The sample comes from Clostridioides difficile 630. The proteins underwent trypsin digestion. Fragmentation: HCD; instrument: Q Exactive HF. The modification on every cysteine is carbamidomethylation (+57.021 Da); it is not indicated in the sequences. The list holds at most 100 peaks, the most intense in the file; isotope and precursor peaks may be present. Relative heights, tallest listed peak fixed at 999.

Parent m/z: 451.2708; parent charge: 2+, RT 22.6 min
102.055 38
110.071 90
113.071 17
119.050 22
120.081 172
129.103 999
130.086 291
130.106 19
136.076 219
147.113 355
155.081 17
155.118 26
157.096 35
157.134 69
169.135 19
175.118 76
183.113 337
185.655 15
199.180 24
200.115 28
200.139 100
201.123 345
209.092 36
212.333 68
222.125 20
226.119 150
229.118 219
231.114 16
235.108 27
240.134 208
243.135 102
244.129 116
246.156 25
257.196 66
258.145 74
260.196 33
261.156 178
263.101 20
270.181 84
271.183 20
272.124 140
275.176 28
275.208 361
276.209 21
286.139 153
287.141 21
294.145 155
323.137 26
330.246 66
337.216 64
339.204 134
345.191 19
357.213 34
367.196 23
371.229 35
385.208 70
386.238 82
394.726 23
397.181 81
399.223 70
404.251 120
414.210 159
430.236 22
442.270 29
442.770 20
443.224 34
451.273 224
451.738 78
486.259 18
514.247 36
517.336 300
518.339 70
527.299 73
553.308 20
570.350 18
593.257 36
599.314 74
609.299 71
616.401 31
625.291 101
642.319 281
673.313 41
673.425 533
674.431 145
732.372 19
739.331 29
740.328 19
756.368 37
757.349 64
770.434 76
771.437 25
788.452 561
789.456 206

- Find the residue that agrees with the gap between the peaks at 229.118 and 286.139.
  For a gap of 57.021, the match is glycine (G), with residue mass 57.021.

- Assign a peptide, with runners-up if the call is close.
  1. LDGVLEKK	firm

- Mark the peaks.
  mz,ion
102.055,imm. E
129.103,y1-H2O
130.086,y1-NH3
130.106,y1-H2O isotope
147.113,y1
157.096,int. GV
201.123,a2
229.118,b2
243.135,int. LE
257.196,y2-H2O
258.145,a3
270.181,int. GVL
271.183,int. GVL isotope
272.124,int. DGV
275.208,y2
276.209,y2 isotope
286.139,b3
287.141,b3 isotope
337.216,y6++
357.213,a4
367.196,b4-H2O
371.229,int. LEK
385.208,b4
386.238,y3-H2O
394.726,y7++
399.223,int. GVLE
404.251,y3
442.270,precursor-H2O++
442.770,precursor-H2O++ isotope
451.273,precursor++
517.336,y4
518.339,y4 isotope
616.401,y5
673.425,y6
674.431,y6 isotope
770.434,y7-H2O
771.437,y7-H2O isotope
788.452,y7
789.456,y7 isotope